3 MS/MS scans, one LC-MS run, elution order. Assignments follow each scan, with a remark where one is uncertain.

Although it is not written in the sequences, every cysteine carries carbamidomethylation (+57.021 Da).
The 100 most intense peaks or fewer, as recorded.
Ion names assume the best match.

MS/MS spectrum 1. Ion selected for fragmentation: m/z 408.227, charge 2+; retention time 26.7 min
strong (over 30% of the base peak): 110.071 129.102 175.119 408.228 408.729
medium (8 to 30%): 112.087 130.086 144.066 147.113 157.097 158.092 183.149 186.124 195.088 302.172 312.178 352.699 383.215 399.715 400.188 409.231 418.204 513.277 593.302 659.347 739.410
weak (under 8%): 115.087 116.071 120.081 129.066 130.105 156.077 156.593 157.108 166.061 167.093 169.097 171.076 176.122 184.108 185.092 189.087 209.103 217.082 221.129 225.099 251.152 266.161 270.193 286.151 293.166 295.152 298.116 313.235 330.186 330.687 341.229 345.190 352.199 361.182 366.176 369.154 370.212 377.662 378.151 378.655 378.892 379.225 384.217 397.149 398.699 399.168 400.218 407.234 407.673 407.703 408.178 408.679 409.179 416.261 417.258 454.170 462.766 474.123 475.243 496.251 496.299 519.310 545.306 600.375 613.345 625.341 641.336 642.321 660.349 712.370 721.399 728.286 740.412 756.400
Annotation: nothing assigned
Best hit: unknown

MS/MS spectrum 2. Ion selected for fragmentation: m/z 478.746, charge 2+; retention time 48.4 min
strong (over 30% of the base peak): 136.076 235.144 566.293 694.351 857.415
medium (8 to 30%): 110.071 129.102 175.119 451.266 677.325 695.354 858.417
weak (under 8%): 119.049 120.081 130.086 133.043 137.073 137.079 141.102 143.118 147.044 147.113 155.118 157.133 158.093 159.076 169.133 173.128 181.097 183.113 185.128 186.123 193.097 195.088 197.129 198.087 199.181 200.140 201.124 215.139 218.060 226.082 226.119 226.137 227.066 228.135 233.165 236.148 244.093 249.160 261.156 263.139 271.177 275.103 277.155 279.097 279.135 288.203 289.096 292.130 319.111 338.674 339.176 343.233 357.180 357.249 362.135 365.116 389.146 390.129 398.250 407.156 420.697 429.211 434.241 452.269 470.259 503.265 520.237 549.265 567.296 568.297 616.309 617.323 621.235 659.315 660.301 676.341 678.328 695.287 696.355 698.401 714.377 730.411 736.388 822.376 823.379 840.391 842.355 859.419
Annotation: 175.12 = y1 +R, 288.20 = y2 +L, 451.27 = y3 +Y, 566.29 = y4 +D, 694.35 = y5 +Q, 857.42 = y6 +Y, 429.21 = y6²⁺, 263.14 = b2 +VY, 158.09 = y1-NH3, 271.18 = y2-NH3, 434.24 = y3-NH3, 549.27 = y4-NH3, 676.34 = y5-H2O, 677.33 = y5-NH3, 338.67 = y5-H2O²⁺, 840.39 = y6-NH3, 420.70 = y6-NH3²⁺, 235.14 = a2, 244.09 = internal QD, 249.16 = internal YL-CO, 277.16 = internal YL, 279.10 = internal DY, 292.13 = internal YQ, 407.16 = internal YQD, 520.24 = internal QDYL, 136.08 = immonium Y, 137.08 = immonium Y+i, 236.15 = a2+i, 339.18 = y5-H2O²⁺+i, 452.27 = y3+i, 567.30 = y4+i, 568.30 = y4+2i, 678.33 = y5-NH3+i, 695.35 = y5+i, 696.36 = y5+2i, 858.42 = y6+i, 859.42 = y6+2i
Best hit: VYQDYLR, 95%
Formula: C44H65N11O13 | Share of listed intensity explained: 80%

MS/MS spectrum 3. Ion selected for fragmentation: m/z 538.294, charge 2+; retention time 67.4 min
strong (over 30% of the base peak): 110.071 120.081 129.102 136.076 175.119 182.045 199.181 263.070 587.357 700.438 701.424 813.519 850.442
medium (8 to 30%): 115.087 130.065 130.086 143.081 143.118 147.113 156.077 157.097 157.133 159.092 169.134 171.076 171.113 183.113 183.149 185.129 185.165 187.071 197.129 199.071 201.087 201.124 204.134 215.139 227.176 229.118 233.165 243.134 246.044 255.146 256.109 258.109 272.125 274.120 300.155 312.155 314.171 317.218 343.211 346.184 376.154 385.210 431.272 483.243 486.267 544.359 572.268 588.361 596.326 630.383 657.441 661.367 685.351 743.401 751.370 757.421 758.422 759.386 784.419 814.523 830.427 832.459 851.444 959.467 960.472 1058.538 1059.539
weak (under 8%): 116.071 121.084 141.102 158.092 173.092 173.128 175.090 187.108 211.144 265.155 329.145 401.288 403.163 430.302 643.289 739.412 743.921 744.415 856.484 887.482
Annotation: 175.12 = y1 +R, 401.29 = y3 +LI, 587.36 = y5 +GE, 700.44 = y6 +I, 813.52 = y7 +L, 263.07 = b2 +DM(+15.99), 376.15 = b3 +L, 158.09 = y1-NH3, 199.07 = b2-CH4SO, 312.16 = b3-CH4SO, 588.36 = y5+i, 814.52 = y7+i
Best hit: DM(+15.99)LIGELIR, 75%

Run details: Enzyme: trypsin. Mass spectrometer Orbitrap Exploris 480, fragmentation HCD.